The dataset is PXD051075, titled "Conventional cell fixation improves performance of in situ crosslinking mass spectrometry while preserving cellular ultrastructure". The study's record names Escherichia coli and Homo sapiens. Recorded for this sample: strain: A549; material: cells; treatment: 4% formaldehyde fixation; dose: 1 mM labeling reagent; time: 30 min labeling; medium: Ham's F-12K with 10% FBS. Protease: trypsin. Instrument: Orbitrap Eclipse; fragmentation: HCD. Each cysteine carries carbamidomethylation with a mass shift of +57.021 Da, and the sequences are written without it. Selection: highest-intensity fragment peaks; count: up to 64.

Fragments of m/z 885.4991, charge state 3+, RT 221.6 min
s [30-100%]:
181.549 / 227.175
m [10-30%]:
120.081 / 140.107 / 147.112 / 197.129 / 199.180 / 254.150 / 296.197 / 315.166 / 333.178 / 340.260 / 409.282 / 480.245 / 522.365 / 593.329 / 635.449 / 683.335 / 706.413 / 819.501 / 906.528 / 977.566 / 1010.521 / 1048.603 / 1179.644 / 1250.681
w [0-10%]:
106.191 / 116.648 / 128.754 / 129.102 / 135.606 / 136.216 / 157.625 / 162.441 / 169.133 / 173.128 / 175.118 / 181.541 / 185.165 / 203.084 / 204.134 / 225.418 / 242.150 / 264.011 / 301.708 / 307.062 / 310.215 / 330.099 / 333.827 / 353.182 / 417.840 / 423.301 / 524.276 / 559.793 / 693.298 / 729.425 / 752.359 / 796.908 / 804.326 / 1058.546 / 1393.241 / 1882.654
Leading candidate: LLIPVVPGVDSLNSAMAASILLFEGK (confident)
Modifications: none
Elemental formula: C122H204N28O35S
Cleavages seen: 15 of 25
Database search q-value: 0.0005
Protein: rRNA methyltransferase 3, mitochondrial (MRM3, Q9HC36)
Protein positions: 378-403
Protein's organism: Homo sapiens
Residues whose order the peaks leave open: P4-V6, P7-S14
Fragment annotation:
y1: 147.11
y2: 204.13
y3: 333.18
y4: 480.25
y5: 593.33
y6: 706.41
y7: 819.50
y8: 906.53
y9: 977.57
y10: 1048.60
y11: 1179.64
y12: 1250.68
y20 2+: 1010.52
b2: 227.18
b3: 340.26
b6: 635.45
y1-H2O: 129.10
y3-H2O: 315.17
a2: 199.18
internal PV-CO: 169.13
internal PV: 197.13
internal AM: 203.08
internal VPG: 254.15
internal PVV: 296.20
internal IPV: 310.22
internal IPVV: 409.28
immonium F: 120.08